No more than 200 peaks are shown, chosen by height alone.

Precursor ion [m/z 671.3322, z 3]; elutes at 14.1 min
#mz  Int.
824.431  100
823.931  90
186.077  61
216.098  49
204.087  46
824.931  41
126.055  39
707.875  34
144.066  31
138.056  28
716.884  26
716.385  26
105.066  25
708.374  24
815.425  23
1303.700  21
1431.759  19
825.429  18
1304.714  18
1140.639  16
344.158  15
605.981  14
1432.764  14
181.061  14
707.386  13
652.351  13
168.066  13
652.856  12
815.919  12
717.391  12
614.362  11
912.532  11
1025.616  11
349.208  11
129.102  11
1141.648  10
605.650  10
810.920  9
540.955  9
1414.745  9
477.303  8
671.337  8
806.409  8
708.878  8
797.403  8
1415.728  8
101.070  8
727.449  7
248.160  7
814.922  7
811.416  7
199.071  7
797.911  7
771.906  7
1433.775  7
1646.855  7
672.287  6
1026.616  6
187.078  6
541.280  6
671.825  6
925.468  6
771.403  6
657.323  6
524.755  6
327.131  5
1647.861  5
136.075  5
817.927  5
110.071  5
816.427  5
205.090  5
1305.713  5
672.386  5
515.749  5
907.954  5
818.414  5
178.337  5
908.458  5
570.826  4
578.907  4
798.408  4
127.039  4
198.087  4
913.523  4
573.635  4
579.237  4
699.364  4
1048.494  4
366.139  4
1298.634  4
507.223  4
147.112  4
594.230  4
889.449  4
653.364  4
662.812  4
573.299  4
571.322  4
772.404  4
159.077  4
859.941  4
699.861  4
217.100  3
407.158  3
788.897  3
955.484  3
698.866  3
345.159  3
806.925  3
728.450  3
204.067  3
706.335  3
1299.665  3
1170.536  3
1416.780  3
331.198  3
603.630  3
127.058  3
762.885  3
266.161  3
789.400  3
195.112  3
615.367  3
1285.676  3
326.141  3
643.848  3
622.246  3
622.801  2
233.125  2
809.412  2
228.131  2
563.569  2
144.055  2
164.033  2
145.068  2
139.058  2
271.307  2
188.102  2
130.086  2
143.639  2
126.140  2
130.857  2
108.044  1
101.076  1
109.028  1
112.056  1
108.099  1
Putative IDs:
* SQQYDLNALHKTTK + O-linked sugar of composition HexNAc1Hex1 (+365.132 Da) (site open) - 90%
Neutral mass: 2010.975 Da
Fragment ions: Q immonium (101.070); H immonium (110.071); y1-H2O (129.102); Y immonium (136.075); oxonium HexNAc fragment (138.056); oxonium HexNAc fragment iso1 (139.058); oxonium HexNAc fragment (144.066); oxonium HexNAc fragment iso1 (145.068); y1 (147.112); oxonium HexNAc-2H2O (168.066); oxonium HexNAc-H2O (186.077); oxonium HexNAc-H2O iso1 (187.078); b2-H2O (198.087); b2-NH3 (199.071); oxonium HexNAc (204.087); oxonium HexNAc iso1 (205.090); b2 (216.098); b2 iso1 (217.100); y2 (248.160); int HK (266.161); b3-H2O (326.141); b3-NH3 (327.131); y3-H2O (331.198); b3 (344.158); b3 iso1 (345.159); y3 (349.208); oxonium HexHexNAc (366.139); int QYD (407.158); y4 (477.303); b4 (507.223); y10²⁺ (570.826); y5 (614.362); y5 iso1 (615.367); b5 (622.246); y11-NH3²⁺ (643.848); y11²⁺ (652.351); y11²⁺ iso1 (652.856); parent³⁺ (671.337); y12-H2O²⁺ (707.386); y12-NH3²⁺ (707.875); y12-NH3²⁺ iso1 (708.374); y12-NH3²⁺ iso2 (708.878); y12²⁺ (716.385); y12²⁺ iso1 (716.884); y12²⁺ iso2 (717.391); y6 (727.449); y6 iso1 (728.450); y13-H2O²⁺ (771.403); y13-NH3²⁺ (771.906); y13-NH3²⁺ iso1 (772.404); Y0²⁺ (823.931); Y0²⁺ iso1 (824.431); Y0²⁺ iso2 (824.931); Y0²⁺ iso3 (825.429); y8 (912.532); Y1²⁺ (925.468); y9 (1025.616); y9 iso1 (1026.616); y10 (1140.639); y10 iso1 (1141.648); b10 (1170.536); y11-H2O (1285.676); b11 (1298.634); y11 (1303.700); y11 iso1 (1304.714); y11 iso2 (1305.713); y12-NH3 (1414.745); y12 (1431.759); y12 iso1 (1432.764); y12 iso2 (1433.775); Y0 (1646.855); Y0 iso1 (1647.861)

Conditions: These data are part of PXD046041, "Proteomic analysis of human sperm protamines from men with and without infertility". Organism of origin: Homo sapiens. Recorded for this sample: material: sperm; extract: acid-extracted protamines, gel bands of protamine 1 and 2. Protein cleavage by trypsin. These spectra were measured on Orbitrap Fusion Lumos.